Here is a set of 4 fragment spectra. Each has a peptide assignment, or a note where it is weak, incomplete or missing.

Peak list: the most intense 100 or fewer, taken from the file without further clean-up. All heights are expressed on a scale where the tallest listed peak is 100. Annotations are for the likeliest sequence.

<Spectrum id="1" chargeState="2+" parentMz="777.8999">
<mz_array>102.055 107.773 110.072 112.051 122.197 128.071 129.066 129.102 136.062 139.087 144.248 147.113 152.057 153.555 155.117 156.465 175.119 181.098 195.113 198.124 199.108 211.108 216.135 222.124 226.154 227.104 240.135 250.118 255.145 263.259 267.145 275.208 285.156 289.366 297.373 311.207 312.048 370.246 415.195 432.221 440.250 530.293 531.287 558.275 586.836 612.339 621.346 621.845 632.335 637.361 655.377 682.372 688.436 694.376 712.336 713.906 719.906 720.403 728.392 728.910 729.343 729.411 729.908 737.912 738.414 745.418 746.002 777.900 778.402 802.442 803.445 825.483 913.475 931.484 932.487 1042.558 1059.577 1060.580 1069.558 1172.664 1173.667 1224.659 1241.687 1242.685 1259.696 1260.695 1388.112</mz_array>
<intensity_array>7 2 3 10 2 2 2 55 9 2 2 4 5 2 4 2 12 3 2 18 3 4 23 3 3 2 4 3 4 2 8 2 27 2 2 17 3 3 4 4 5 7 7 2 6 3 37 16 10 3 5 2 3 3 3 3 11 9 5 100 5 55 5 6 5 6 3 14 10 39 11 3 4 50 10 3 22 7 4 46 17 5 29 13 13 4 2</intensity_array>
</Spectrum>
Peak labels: no assignments
First choice: unknown
Precursor neutral mass: 1553.785 Da

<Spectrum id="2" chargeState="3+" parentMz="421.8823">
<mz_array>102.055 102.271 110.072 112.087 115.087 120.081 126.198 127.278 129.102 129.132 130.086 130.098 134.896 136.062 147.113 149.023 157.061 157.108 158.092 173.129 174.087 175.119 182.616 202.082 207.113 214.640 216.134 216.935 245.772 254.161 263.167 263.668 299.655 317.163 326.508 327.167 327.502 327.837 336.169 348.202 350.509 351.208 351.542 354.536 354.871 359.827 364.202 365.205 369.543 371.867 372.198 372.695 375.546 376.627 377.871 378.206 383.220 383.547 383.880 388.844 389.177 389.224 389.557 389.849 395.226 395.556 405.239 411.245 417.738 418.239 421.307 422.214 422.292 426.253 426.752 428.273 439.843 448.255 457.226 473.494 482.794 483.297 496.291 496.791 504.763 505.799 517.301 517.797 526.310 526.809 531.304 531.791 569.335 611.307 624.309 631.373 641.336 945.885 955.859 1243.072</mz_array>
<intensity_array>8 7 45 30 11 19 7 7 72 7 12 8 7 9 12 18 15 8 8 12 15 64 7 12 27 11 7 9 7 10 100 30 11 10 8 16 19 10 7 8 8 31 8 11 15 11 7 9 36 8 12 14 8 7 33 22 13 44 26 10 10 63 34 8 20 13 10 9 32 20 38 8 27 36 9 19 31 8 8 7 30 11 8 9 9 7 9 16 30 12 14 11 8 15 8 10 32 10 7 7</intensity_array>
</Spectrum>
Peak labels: 175.119: y1 +R; 428.273: y3 +PR; 214.640: y3 2+; 263.167: y4 2+ +P; 317.163: y7 3+ +SRT[+79.9663]; 202.082: b2 +NS; 157.108: y1-H2O; 158.092: y1-NH3; 411.245: y3-NH3; 426.253: y7-H3PO4 2+; 482.794: y8-H3PO4 2+; 526.310: y9-H3PO4 2+; 641.336: b6-H3PO4; 174.087: a2; 389.224: precursor-H3PO4 3+; 351.208: int(PPR); 112.087: immonium R-NH3; 263.668: y4 2+ isotope; 389.557: precursor-H3PO4 3+ isotope; 426.752: y7-H3PO4 2+ isotope; 483.297: y8-H3PO4 2+ isotope; 526.809: y9-H3PO4 2+ isotope
First choice: NSISRT[+79.9663]PPRR 0.85 / NSIS[+79.9663]RTPPRR 0.10
Same sequence; the site is what is uncertain.
Chemical formula: C48H87N20O18P
Calculated monoisotopic mass: 1262.6245 Da
Protein: Katanin p80 WD40 repeat-containing subunit B1 (KATNB1, Q9BVA0)
Precursor neutral mass: 1262.625 Da
Order taken from the database: N1-S2, S4-T6, P8-R9

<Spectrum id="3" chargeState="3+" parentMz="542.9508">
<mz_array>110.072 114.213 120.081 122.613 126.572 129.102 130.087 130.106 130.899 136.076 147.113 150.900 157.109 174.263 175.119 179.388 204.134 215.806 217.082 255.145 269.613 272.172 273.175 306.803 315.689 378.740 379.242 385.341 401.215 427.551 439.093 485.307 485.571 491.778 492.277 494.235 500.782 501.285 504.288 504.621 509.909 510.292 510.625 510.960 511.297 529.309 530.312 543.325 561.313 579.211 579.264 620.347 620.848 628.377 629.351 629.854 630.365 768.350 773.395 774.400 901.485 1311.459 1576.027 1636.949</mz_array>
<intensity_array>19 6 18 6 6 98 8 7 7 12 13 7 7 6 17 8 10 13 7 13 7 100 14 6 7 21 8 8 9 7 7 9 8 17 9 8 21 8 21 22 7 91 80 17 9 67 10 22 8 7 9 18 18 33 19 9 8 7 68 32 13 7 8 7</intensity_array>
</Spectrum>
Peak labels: 175.119: y1 +R; 272.172: y2 +P; 401.215: y3 +E; 529.309: y4 +K; 628.377: y5 +V; 378.740: y6 2+ +K; 157.109: y1-H2O; 255.145: y2-NH3; 511.297: y4-H2O; 773.395: b7-H3PO4; 901.485: b8-H3PO4; 500.782: b9-H3PO4 2+; 629.351: b11-H3PO4 2+; 510.292: precursor-H3PO4 3+; 485.307: int(KVKE); 120.081: immonium F; 273.175: y2 isotope; 379.242: y6 2+ isotope; 501.285: b9-H3PO4 2+ isotope; 510.625: precursor-H3PO4 3+ isotope; 510.960: precursor-H3PO4 3+ 2nd isotope; 530.312: y4 isotope; 629.854: b11-H3PO4 2+ isotope; 630.365: b11-H3PO4 2+ 2nd isotope; 774.400: b7-H3PO4 isotope
First choice: RSVVS[+79.9663]FDKVKEPR 0.50 / RS[+79.9663]VVSFDKVKEPR 0.45
Same sequence; the site is what is uncertain.
Protein: Scaffold attachment factor B1 (SAFB, Q15424)
Precursor neutral mass: 1625.831 Da

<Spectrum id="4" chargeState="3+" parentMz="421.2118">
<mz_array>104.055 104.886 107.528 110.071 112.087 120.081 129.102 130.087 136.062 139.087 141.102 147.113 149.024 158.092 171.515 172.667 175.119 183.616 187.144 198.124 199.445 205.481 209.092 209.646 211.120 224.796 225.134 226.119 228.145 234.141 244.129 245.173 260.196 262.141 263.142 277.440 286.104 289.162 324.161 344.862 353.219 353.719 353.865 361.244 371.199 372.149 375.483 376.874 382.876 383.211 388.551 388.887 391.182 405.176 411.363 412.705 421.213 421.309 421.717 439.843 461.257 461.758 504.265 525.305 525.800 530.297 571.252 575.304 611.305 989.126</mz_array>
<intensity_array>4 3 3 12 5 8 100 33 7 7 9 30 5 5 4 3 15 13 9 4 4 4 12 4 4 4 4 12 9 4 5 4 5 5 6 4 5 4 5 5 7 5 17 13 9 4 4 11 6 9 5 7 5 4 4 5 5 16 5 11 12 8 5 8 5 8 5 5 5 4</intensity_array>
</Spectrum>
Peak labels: 147.113: y1 +K; 260.196: y2 +L; 361.244: y3 +T; 245.173: y4 2+ +K; 129.102: y1-H2O; 130.087: y1-NH3; 353.219: y6-H3PO4 2+; 461.257: y8-H3PO4 2+; 525.305: y9-H3PO4 2+; 225.134: b2-H2O; 226.119: b2-NH3; 388.551: precursor-H3PO4 3+; 421.213: precursor 3+; 120.081: immonium F; 353.719: y6-H3PO4 2+ isotope; 388.887: precursor-H3PO4 3+ isotope; 461.758: y8-H3PO4 2+ isotope; 525.800: y9-H3PO4 2+ isotope
First choice: NKSES[+79.9663]FKTLK 0.90 / NKS[+79.9663]ESFKTLK 0.05
Same sequence; the site is what is uncertain.
Chemical formula: C52H89N14O20P
Calculated monoisotopic mass: 1260.6115 Da
Protein: Sentrin-specific protease 6 (SENP6, Q9GZR1)
Precursor neutral mass: 1260.614 Da
Order taken from the database: N1-F6

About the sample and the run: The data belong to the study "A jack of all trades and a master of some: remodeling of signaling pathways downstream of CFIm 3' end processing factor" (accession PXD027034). This sample is of Homo sapiens origin. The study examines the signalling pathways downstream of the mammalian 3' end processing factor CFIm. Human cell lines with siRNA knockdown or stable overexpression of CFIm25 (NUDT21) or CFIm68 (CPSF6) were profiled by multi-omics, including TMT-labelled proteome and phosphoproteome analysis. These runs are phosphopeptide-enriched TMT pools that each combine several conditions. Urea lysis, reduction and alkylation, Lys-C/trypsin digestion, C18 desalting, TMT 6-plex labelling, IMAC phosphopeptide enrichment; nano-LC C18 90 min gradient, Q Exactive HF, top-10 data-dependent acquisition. Acquisition instrument: Q Exactive HF.